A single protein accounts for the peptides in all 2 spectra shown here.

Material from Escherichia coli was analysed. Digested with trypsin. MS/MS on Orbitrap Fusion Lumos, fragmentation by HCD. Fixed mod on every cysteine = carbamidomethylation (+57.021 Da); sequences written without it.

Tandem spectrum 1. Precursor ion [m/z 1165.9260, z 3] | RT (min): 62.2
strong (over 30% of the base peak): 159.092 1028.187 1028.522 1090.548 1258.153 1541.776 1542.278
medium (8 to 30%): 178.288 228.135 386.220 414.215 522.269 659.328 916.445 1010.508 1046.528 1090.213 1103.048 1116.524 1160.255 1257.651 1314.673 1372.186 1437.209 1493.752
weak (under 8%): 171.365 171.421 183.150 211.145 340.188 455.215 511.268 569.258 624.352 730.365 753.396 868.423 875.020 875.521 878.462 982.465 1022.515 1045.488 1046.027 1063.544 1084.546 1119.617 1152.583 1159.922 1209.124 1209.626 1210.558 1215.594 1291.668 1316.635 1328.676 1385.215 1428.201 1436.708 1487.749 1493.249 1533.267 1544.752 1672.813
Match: AGVWPLEDNPLVNAPHIQSELVAEWAHPYSR
Confidence: secure
Interpreted peaks:
- y27++ isotope, 1542.28
- y27++, 1541.78
- y28+++ isotope, 1090.55
- y22++ isotope, 1258.15
- immonium W, 159.09
- b4, 414.22
- y22++, 1257.65
- y4, 522.27
- precursor-NH3+++, 1160.26
- y25++ isotope, 1437.21
- y19++, 1103.05
- y28+++, 1090.21
- y17++, 1010.51
- y23++, 1314.67
- a4, 386.22
- y24++, 1372.19
- y5, 659.33
- y9, 1116.52
- y18++ isotope, 1046.53
- y26++ isotope, 1493.75
- y7, 916.45
- b3, 228.14
- precursor-H2O+++, 1159.92
- internal PLED, 455.22
- y18++, 1046.03
- y10, 1215.59
- y25++, 1436.71
- y20++, 1152.58
- y14, 1672.81
- y27-NH3++, 1533.27
- y8, 1045.49
- y21++ isotope, 1209.63
- internal PLEDN, 569.26
- y6, 730.37
- internal PLE, 340.19
- y13, 1544.75
- internal PL-CO, 183.15
- b12, 1291.67
- internal PL, 211.15
- y26++, 1493.25
- y11, 1328.68
- b20++, 1084.55
- b7, 753.40
- b5, 511.27
- b9, 982.47
- b8, 868.42
- y25-NH3++, 1428.20
- b27++, 1487.75
- b6, 624.35
- y21++, 1209.12

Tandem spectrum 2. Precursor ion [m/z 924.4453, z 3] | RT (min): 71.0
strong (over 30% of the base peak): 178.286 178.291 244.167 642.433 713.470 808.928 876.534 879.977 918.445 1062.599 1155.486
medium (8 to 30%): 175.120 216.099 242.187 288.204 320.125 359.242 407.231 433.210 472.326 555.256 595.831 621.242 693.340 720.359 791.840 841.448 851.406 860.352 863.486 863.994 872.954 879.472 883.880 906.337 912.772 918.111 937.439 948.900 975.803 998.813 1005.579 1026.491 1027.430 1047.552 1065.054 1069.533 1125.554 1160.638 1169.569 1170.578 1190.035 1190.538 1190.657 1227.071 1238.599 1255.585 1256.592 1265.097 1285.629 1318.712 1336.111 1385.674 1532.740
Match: LTGYDAVCM[Oxidation]QPNSGAQGEYAGLLAIR
Confidence: secure
Interpreted peaks:
- y10, 1062.60
- precursor-H2O+++, 918.45
- a3, 244.17
- b10, 1155.49
- y7, 713.47
- y8, 876.53
- y6, 642.43
- y16++, 808.93
- y19++, 1026.49
- b7, 720.36
- y11, 1190.66
- y1, 175.12
- y3, 359.24
- y9, 1005.58
- y13, 1318.71
- y2, 288.20
- y4, 472.33
- y11++, 595.83
- b9, 1027.43
- internal PNSGAQ, 555.26
- y17++, 872.95
- internal SGA, 216.10

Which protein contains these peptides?
Glycine dehydrogenase (decarboxylating) (gcvP, Q8XD33).

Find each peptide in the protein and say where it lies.
LTGYDAVCMQPNSGAQGEYAGLLAIR (559-584), AGVWPLEDNPLVNAPHIQSELVAEWAHPYSR (887-917).

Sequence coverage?
Sequence coverage: 57/957 residues, 6%.